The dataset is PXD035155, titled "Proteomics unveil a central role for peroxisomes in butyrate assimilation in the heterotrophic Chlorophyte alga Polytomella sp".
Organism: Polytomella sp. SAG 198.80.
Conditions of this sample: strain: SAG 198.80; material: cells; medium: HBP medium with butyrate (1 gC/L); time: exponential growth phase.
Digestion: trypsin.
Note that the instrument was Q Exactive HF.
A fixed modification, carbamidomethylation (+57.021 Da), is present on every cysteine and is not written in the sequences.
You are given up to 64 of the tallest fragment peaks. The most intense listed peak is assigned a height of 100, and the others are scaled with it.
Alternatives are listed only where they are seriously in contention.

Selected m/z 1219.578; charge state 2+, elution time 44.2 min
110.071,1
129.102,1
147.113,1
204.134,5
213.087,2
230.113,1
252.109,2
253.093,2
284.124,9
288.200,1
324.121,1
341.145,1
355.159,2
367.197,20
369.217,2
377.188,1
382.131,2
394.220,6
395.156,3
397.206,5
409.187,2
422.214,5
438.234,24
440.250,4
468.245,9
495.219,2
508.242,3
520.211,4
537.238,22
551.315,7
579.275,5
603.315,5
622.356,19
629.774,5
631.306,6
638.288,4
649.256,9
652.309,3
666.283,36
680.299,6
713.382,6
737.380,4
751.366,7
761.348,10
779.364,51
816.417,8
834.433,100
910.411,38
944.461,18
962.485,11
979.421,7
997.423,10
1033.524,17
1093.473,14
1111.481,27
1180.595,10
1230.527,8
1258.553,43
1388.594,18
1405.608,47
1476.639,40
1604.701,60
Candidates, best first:
  VANHDELMSNFFAQPDALAYGK [99%]
Modifications: none
Elemental formula: C109H160N28O34S
Calculated mass: 2437.1372 Da
Intensity explained: 91%
Cleavages seen: 18 of 21
Order taken from the database: V1-H4
What each peak is:
ion	m/z
y1	147.113
y2	204.134
y3	367.197
y4	438.234
y5	551.315
y6	622.356
y7	737.380
y8	834.433
y9	962.485
y10	1033.524
y11	1180.595
b4	422.214
b5	537.238
b6	666.283
b7	779.364
b8	910.411
b9	997.423
b10	1111.481
b11	1258.553
b11 2+	629.774
b12	1405.608
b13	1476.639
b14	1604.701
y1-H2O	129.102
y8-H2O	816.417
b5-NH3	520.211
b6-NH3	649.256
b7-H2O	761.348
b9-H2O	979.421
b10-H2O	1093.473
b12-NH3	1388.594
a4	394.220
a6	638.288
a7	751.366
internal-PD	213.087
internal-NH	252.109
internal-HD	253.093
internal-PDA	284.124
internal-QPD	341.145
internal-HDE	382.131
internal-PDAL	397.206
internal-NFF	409.187
internal-PDALA	468.245
internal-HDEL	495.219
internal-PDALAY	631.306
imm(H)	110.071